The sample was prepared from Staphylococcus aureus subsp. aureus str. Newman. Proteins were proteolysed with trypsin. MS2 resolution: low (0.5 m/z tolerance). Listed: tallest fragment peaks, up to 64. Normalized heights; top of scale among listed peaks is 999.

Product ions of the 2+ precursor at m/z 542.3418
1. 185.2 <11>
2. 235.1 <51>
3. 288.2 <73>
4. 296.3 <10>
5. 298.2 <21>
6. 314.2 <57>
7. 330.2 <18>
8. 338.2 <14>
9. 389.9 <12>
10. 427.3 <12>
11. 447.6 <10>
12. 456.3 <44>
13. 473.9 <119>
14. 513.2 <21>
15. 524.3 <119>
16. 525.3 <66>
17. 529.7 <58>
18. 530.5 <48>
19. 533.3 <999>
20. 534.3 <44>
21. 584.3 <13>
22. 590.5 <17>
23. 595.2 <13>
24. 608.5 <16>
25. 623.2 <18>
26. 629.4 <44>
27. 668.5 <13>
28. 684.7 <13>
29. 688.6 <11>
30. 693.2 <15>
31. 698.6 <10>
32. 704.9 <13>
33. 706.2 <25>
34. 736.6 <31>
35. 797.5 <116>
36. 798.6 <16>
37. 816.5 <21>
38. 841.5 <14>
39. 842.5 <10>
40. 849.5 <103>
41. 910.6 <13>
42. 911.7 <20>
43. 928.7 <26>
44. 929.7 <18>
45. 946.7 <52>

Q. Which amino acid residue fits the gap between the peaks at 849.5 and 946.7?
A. The peaks are 97.2 apart, matching proline (P) with residue mass 97.1.

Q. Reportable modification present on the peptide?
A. Yes. To report: a heavy SILAC label on K9.

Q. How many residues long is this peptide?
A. Residues: 9.

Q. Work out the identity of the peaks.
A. [(533.3, "p-H2O++"), (473.9, "y8++"), (849.5, "y7+"), (946.7, "y8+"), (235.1, "b2+"), (736.6, "y6+"), (928.7, "y8-H2O+"), (816.5, "b7+"), (929.7, "y8-H2O+ isotope")]

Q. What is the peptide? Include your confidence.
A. {"HPLQIVQIK(+8)": 0.99}

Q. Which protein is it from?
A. Peptidase U32 family protein (NWMN_1513, A0A0H3K8U8), residues 398 to 406.